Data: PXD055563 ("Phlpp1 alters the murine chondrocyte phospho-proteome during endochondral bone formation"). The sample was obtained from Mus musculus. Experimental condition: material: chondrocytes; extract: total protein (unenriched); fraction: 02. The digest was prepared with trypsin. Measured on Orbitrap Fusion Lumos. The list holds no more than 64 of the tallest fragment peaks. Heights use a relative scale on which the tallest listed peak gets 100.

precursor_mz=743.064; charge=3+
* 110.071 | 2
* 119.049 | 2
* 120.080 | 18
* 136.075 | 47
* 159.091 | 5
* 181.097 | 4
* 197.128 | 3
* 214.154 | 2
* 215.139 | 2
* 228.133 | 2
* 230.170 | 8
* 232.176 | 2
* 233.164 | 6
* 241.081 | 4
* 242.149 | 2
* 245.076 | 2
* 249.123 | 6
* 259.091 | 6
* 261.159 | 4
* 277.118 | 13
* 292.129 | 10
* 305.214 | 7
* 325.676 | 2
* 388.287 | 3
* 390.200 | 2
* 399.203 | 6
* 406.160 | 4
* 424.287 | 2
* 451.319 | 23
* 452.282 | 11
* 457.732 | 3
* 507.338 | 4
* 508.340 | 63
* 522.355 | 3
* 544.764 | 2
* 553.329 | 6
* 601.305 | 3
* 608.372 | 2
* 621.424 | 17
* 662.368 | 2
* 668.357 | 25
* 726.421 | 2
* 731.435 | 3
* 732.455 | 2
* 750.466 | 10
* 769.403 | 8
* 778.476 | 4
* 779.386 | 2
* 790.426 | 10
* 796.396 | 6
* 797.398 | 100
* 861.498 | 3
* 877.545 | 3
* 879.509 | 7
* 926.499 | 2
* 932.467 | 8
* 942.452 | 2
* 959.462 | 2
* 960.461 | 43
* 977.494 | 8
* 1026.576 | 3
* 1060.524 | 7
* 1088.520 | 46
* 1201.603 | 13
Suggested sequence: (+304.21)-FTDEYQLFEELGK(+304.21), 0.99
Modified residues: a TMTpro tag on the N-terminus and a TMTpro tag on K13
Calculated monoisotopic mass: 2226.1705 Da
Intensity explained: 85%
Species: Mus musculus
Stretches of unproven order: none
Fragment ions: [(451.32, "y1 +K(+304.21)"), (508.34, "y2 +G"), (621.42, "y3 +L"), (750.47, "y4 +E"), (879.51, "y5 +E"), (1026.58, "y6 +F"), (452.28, "b1 +(+304.21)-F"), (553.33, "b2 +T"), (668.36, "b3 +D"), (797.40, "b4 +E"), (960.46, "b5 +Y"), (1088.52, "b6 +Q"), (1201.60, "b7 +L"), (732.46, "y4-18"), (861.50, "y5-18"), (779.39, "b4-18"), (942.45, "b5-18"), (424.29, "a1"), (769.40, "a4"), (932.47, "a5"), (1060.52, "a6"), (214.15, "internal QL-28"), (233.16, "internal LF-28"), (241.08, "internal EE-18"), (242.15, "internal QL"), (245.08, "internal DE"), (249.12, "internal FE-28"), (259.09, "internal EE"), (261.16, "internal LF"), (277.12, "internal FE"), (292.13, "internal YQ"), (390.20, "internal LFE"), (406.16, "internal FEE"), (120.08, "immonium F"), (136.08, "immonium Y"), (305.21, "whole tag")]